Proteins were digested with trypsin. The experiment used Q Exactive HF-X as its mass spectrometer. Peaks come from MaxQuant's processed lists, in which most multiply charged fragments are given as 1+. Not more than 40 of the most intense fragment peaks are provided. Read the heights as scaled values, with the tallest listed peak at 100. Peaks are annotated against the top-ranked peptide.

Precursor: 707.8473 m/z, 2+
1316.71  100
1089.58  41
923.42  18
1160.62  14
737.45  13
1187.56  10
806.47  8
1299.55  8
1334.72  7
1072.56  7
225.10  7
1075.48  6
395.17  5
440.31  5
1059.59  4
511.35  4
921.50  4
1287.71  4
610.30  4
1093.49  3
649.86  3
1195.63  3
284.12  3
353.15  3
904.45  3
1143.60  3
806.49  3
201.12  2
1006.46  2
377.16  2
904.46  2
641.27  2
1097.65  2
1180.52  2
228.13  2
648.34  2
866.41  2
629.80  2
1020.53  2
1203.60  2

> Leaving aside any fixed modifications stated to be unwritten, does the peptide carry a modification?
Yes - phosphorylation on S7, a heavy SILAC label on R12 and a heavy SILAC label on R13.

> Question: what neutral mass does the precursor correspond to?
Neutral mass: 1413.680 Da; formula: (m/z − 1.00728) × 2.

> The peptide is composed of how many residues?
Peptide length = 13 residues.

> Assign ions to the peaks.
440.31 (y3), 511.35 (y4), 737.45 (y6), 904.45 (y7), 1187.56 (y10), 629.80 (y11^2), 228.13 (b3), 806.47 (y7-H3PO4), 921.50 (y8-H3PO4), 1089.58 (y10-H3PO4), 1160.62 (y11-H3PO4), 284.12 (internal PAD)

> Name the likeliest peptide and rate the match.
  GVAPADS[+79.9663]PEAPR[+6.0201]R[+6.0201] 0.99